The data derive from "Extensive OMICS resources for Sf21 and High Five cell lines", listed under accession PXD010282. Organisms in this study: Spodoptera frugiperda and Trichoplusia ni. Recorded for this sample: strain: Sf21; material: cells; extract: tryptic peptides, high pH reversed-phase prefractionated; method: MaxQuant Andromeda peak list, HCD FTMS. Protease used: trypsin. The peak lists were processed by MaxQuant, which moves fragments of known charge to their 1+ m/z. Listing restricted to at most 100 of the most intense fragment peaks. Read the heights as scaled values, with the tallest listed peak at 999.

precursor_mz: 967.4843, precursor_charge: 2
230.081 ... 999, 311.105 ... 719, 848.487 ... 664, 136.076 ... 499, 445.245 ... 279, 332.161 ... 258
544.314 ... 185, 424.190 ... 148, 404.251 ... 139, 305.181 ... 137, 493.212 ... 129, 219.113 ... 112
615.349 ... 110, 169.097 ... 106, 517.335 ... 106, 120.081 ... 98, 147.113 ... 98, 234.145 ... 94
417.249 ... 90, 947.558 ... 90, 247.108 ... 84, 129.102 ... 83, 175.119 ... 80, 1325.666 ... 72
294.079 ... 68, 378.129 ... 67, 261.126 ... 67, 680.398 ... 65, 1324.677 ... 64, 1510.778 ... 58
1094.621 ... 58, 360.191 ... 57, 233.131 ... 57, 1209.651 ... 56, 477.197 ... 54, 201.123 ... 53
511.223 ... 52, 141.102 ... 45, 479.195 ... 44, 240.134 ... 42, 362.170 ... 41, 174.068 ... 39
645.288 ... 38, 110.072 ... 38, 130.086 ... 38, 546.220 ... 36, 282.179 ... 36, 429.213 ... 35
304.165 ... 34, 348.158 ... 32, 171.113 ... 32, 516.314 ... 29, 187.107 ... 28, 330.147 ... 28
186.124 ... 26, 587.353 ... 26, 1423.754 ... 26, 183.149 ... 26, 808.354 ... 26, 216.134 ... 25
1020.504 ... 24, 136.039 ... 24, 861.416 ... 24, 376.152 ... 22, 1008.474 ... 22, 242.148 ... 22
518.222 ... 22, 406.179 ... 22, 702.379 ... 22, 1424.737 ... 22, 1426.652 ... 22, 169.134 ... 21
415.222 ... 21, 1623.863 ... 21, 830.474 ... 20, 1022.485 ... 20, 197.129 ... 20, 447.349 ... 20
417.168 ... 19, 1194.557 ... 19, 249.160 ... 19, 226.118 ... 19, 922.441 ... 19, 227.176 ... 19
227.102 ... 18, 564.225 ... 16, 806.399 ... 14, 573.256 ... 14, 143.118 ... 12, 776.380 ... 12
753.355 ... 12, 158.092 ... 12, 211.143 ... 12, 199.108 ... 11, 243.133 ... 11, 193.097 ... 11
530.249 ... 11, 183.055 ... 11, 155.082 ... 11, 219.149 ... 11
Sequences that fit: {"YM(+15.99)LSVDDFVPAYLVASK": "99%"}
Modifications: oxidation on M2; Monoisotopic mass: 1932.9543 Da; Backbone bonds with an ion: 14 of 16; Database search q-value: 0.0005; Observed mass: 1932.954 Da; Residues the ladder does not order: Y1-M2, P10-A11
Ions assigned: immonium F (120.08), y1-H2O (129.10), y1-NH3 (130.09), immonium Y (136.08), internal-PA-CO (141.10), internal-VA-CO (143.12), y1 (147.11), internal-PA (169.10), internal-VP-CO (169.13), internal-VA (171.11), internal-SV (187.11), internal-VP (197.13), internal-LS (201.12), y2-H2O (216.13), internal-M(+15.99)L-CO (233.13), y2 (234.15), b2-CH4SO (247.11), internal-M(+15.99)L (261.13), y3 (305.18), b2 (311.11), internal-M(+15.99)LS-H2O (330.15), internal-PAY (332.16), internal-M(+15.99)LS (348.16), b3-CH4SO (360.19), internal-DFV (362.17), internal-DDF (378.13), y4 (404.25), b3-H2O (406.18), b3 (424.19), internal-PAYL (445.25), internal-VDDF (477.20), b4-H2O (493.21), b4 (511.22), y5 (517.34), internal-PAYLV (544.31), internal-PAYLVA (615.35), y6 (680.40), y8-H2O (830.47), y8 (848.49), y9 (947.56), b9-CH4SO (1022.49), y10 (1094.62), y11 (1209.65), y12 (1324.68), y13 (1423.75), y14 (1510.78), y15 (1623.86)